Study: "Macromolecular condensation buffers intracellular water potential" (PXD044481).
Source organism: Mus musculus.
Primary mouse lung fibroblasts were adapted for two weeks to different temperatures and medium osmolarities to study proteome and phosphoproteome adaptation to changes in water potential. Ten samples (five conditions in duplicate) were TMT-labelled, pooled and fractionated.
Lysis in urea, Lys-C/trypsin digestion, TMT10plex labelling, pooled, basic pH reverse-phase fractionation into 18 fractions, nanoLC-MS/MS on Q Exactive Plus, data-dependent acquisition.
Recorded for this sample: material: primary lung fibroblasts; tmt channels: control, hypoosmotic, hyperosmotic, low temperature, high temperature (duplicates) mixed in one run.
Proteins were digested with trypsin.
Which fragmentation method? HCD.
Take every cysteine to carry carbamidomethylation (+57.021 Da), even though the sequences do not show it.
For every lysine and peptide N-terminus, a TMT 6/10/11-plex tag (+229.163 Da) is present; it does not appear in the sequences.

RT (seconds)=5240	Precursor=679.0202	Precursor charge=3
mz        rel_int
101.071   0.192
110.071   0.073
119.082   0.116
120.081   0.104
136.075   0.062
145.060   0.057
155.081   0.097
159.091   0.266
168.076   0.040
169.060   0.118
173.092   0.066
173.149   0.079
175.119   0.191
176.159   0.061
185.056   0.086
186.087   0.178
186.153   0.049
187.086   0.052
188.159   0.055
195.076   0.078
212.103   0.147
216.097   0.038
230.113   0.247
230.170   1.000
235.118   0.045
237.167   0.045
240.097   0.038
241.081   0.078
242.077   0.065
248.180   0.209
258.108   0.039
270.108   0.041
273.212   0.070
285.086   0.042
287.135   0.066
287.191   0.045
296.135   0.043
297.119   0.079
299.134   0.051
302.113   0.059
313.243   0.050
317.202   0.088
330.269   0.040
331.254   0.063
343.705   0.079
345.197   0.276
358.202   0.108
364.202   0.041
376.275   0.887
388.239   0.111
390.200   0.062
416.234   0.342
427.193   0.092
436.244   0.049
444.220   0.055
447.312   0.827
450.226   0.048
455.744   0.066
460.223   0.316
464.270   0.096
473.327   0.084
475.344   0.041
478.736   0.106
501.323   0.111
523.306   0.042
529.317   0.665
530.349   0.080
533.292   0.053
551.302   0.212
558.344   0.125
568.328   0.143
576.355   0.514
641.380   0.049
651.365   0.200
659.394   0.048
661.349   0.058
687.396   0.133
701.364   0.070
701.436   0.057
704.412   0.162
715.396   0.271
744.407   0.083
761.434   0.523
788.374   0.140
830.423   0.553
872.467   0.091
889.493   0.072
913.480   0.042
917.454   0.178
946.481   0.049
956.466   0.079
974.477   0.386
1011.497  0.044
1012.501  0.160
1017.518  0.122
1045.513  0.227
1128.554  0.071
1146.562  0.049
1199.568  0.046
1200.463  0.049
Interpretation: GELWDSGATQGQEAK [99%]
Molecular formula: C82[13C]8H141N21[15N]2O30 | Calculated mass: 2034.0424 Da | Error: -1.8 ppm | Explained intensity: 64% | Observed mass: 2034.039 Da | Order taken from the database: none
Fragment matches:
101.071  imm Q
145.060  internal SG
155.081  internal AT-H2O
159.091  imm W
173.092  internal AT
186.087  internal QG
212.103  internal TQ-H2O
216.097  internal SGA
230.113  internal TQ
230.170  tag ion
240.097  internal QE-H2O
258.108  internal QE
287.135  internal TQG
287.191  b1
302.113  internal WD
343.705  y4-H2O++
376.275  y1
388.239  a2
416.234  b2
436.244  y6-H2O++
447.312  y2
501.323  a3
529.317  b3
558.344  y3-H2O
576.355  y3
704.412  y4
715.396  b4
744.407  y5-NH3
761.434  y5
830.423  b5
872.467  y6-NH3
889.493  y6
917.454  b6
946.481  a7
956.466  b7-H2O
974.477  b7
1017.518  a8
1045.513  b8
1128.554  b9-H2O
1146.562  b9